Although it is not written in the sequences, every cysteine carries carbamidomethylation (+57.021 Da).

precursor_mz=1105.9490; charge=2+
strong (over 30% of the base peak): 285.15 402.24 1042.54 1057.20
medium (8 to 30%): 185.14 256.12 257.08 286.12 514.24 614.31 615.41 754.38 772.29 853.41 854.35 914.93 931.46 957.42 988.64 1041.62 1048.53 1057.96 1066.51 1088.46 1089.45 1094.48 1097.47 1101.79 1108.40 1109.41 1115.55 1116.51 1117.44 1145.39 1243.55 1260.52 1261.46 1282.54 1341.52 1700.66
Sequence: unidentified
Observed mass: 2209.883 Da

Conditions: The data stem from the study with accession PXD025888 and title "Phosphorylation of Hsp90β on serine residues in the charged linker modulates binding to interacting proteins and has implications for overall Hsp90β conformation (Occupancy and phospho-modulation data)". organism=Homo sapiens. Tandem mass spectra were obtained on Orbitrap Fusion. Fragments were measured at unit resolution, so match them within 0.5 m/z.